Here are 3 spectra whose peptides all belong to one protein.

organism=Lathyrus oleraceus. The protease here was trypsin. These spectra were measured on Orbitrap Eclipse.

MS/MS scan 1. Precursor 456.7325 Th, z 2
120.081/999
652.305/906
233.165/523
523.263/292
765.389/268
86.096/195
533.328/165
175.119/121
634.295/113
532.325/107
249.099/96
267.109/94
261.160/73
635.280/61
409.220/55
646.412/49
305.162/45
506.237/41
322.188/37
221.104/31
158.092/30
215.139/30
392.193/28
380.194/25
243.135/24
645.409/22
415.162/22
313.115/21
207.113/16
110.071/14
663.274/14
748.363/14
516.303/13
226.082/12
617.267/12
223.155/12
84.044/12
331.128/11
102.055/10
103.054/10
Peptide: FLENSFR 0.99
Matched peaks:
120.08 → imm. F
652.31 → y5
233.17 → a2
523.26 → y4
765.39 → y6
86.10 → imm. L/I
175.12 → y1
634.30 → y5-H2O
261.16 → b2
635.28 → y5-NH3
409.22 → y3
305.16 → y2-NH3
506.24 → y4-NH3
322.19 → y2
158.09 → y1-NH3
215.14 → int LE-CO
392.19 → y3-NH3
243.14 → int LE
313.12 → int ENS-H2O
748.36 → y6-NH3
84.04 → imm. E-H2O
331.13 → int ENS
102.06 → imm. E

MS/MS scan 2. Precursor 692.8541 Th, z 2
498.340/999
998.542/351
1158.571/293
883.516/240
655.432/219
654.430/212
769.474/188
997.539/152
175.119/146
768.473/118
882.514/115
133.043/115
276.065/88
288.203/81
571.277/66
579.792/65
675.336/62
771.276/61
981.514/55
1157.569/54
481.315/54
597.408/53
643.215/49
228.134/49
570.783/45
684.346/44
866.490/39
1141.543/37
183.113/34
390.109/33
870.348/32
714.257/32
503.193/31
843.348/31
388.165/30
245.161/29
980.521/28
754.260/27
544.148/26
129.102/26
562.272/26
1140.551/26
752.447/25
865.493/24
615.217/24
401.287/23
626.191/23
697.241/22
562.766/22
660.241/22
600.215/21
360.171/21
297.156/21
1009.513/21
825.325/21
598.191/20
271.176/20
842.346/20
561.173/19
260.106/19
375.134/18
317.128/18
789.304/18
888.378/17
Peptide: AGVC(+57.02)DNNGVPIIR 0.99
Matched peaks:
498.34 → y4
654.43 → y6
997.54 → y9
175.12 → y1
768.47 → y7
882.51 → y8
133.04 → imm. C(cam)
276.07 → int C(+57.02)D
288.20 → y2
771.28 → b8-NH3
1157.57 → y10
481.32 → y4-NH3
597.41 → y5
228.13 → b3
684.35 → prec-NH3++
390.11 → int C(+57.02)DN
870.35 → b9-NH3
714.26 → b7-NH3
503.19 → b5
388.17 → b4
980.52 → y9-NH3
1140.55 → y10-NH3
865.49 → y8-NH3
401.29 → y3
360.17 → a4
271.18 → y2-NH3
260.11 → int VC(+57.02)
375.13 → int VC(+57.02)D
317.13 → int GVC(+57.02)

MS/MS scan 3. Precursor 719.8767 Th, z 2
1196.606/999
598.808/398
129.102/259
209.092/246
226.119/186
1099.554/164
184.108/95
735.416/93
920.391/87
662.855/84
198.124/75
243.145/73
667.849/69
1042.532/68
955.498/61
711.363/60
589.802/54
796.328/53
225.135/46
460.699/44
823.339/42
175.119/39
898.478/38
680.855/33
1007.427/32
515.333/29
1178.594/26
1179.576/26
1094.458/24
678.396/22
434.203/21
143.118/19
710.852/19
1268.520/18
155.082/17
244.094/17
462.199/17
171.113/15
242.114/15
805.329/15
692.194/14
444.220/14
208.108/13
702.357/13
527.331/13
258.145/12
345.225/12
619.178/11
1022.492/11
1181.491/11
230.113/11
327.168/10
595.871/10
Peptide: NKPGSGYGYGLGIR 0.99
Matched peaks:
1196.61 → y12
598.81 → y12++
226.12 → b2-NH3
1099.55 → y11
735.42 → y7
662.86 → y13++
243.15 → b2
1042.53 → y10
955.50 → y9
711.36 → prec-NH3++
589.80 → y12-H2O++
225.14 → b2-H2O
175.12 → y1
898.48 → y8
515.33 → y5
1178.59 → y12-H2O
1179.58 → y12-NH3
678.40 → y6
143.12 → int GL-CO
155.08 → int PG
462.20 → int PGSGY
171.11 → int GL
242.11 → int PGS
345.23 → y3

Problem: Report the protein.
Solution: Outer envelope protein 80 (KIW84_057916, A0A9D4X4X6, Pisum sativum).

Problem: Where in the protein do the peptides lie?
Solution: FLENSFR (227-233), AGVCDNNGVPIIR (490-502), NKPGSGYGYGLGIR (657-670).

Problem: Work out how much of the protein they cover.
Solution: 5% (34 of 700 residues).